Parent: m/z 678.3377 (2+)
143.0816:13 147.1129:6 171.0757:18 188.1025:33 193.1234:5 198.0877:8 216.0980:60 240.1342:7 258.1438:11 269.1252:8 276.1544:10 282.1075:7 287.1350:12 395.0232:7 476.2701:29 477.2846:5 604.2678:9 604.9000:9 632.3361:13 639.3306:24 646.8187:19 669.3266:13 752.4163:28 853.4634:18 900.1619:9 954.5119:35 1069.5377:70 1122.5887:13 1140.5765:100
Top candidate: NTADTTIYSIEK
How sure: 99%
Modified residues: none | Molecular formula: C58H94N14O23 | Backbone bonds with an ion: 9 of 11 | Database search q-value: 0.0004 | Neutral mass: 1354.661 Da
Fragment matches: 147.1129 [y1+], 276.1544 [y2+], 476.2701 [y4+], 639.3306 [y5+], 752.4163 [y6+], 853.4634 [y7+], 954.5119 [y8+], 1069.5377 [y9+], 1140.5765 [y10+], 216.0980 [b2+], 287.1350 [b3+], 258.1438 [y2-H2O+], 198.0877 [b2-H2O+], 269.1252 [b3-H2O+], 188.1025 [a2+], 669.3266 [precursor-H2O++]

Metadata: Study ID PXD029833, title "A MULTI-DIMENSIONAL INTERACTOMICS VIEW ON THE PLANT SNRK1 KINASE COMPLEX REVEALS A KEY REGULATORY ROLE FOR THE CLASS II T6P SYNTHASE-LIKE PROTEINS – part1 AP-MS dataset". This one is from Arabidopsis thaliana. The study maps the protein interaction landscape of the plant SnRK1 kinase complex in Arabidopsis. This part holds affinity purification–mass spectrometry runs of GSrhino-tagged SnRK1 subunits and interactors, expressed in cell cultures or seedlings, with some experiments using DSP cross-linking or digitonin. Proteolysis was carried out with trypsin.